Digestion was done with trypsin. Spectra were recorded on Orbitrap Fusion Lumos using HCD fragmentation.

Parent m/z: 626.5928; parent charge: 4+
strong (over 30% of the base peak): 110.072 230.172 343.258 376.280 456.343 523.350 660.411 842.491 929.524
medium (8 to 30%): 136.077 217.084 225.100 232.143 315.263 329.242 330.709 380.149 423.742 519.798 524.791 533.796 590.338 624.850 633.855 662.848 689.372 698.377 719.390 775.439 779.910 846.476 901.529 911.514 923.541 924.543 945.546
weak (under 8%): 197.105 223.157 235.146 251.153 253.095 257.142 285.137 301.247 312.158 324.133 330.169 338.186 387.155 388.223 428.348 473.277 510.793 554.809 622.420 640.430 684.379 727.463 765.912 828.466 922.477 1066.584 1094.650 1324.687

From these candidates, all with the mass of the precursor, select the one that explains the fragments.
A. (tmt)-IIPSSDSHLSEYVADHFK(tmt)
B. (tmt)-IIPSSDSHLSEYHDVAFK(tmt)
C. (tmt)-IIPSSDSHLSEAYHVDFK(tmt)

A fits best.

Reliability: 99%
What each peak is: 376.280 is y1 +K(tmt); 523.350 is y2 +F; 660.411 is y3 +H; 330.709 is y3^2; 775.439 is y4 +D; 388.223 is y4^2; 846.476 is y5 +A; 423.742 is y5^2; 945.546 is y6 +V; 473.277 is y6^2; 554.809 is y7^2 +Y; 1324.687 is y9 +SE; 662.848 is y9^2; 719.390 is y10^2 +L; 343.258 is b1 +(tmt)-I; 456.343 is b2 +I; 640.430 is b4 +PS; 727.463 is b5 +S; 842.491 is b6 +D; 929.524 is b7 +S; 1066.584 is b8 +H; 533.796 is b8^2; 590.338 is b9^2 +L; 633.855 is b10^2 +S; 698.377 is b11^2 +E; 779.910 is b12^2 +Y; 922.477 is b15^2 +VAD; 828.466 is y5-H2O; 622.420 is b4-H2O; 911.514 is b7-H2O; 524.791 is b8-H2O^2; 624.850 is b10-H2O^2; 689.372 is b11-H2O^2; 315.263 is a1; 428.348 is a2; 901.529 is a7; 197.105 is SH-CO internal; 217.084 is SE internal; 223.157 is HL-CO internal; 225.100 is SH internal; 251.153 is HL internal; 253.095 is DH internal; 257.142 is HF-CO internal; 285.137 is HF internal; 312.158 is LSE-H2O internal; 324.133 is ADH internal; 330.169 is LSE internal; 338.186 is SHL internal; 380.149 is SEY internal; 387.155 is PSSD internal; 110.072 is imm. H; 136.077 is imm. Y; 230.172 is whole tag